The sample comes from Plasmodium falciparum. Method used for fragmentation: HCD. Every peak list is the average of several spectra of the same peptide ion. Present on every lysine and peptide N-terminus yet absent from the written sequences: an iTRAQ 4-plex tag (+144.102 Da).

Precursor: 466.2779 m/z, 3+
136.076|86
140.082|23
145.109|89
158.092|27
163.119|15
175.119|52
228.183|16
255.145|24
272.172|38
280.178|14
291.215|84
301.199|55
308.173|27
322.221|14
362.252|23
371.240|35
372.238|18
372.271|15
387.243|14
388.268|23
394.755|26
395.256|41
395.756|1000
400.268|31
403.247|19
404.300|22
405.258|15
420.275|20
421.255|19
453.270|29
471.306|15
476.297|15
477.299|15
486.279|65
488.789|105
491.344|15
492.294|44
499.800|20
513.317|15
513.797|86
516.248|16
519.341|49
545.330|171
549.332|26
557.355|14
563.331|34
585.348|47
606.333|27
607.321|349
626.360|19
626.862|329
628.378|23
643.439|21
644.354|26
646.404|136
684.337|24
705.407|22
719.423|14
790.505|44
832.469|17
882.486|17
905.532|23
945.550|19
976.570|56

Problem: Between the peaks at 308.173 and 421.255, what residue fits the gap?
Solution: The step is 113.082; leucine or isoleucine (L/I) has residue mass 113.084 and matches it.

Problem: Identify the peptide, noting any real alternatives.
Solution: YIADFKVPR (prob. 99%)

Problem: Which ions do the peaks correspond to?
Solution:
| m/z | ion |
|---|---|
| 175.119 | y1+ |
| 272.172 | y2+ |
| 371.240 | y3+ |
| 643.439 | y4+ |
| 322.221 | y4++ |
| 790.505 | y5+ |
| 395.756 | y5++ |
| 905.532 | y6+ |
| 453.270 | y6++ |
| 976.570 | y7+ |
| 488.789 | y7++ |
| 545.330 | y8++ |
| 308.173 | b1+ |
| 421.255 | b2+ |
| 492.294 | b3+ |
| 607.321 | b4+ |
| 513.797 | b6++ |
| 563.331 | b7++ |
| 158.092 | y1-NH3+ |
| 255.145 | y2-NH3+ |
| 387.243 | y5-NH3++ |
| 403.247 | b2-H2O+ |
| 280.178 | a1+ |
| 372.271 | internal-KV |
| 420.275 | internal-FK |
| 519.341 | internal-FKV |
| 606.333 | internal-ADFK |
| 136.076 | immonium Y |
| 145.109 | cleaved tag |
| 372.238 | y3+ isotope |

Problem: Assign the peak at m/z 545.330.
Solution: The m/z 545.330 peak is y8++, meaning the last 8 residues (IADFKVPR), charge 2+.

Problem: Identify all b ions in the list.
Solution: b1, b2, b3, b4, b6 and b7.

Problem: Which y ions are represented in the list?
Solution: y1, y2, y3, y4, y5, y6, y7 and y8.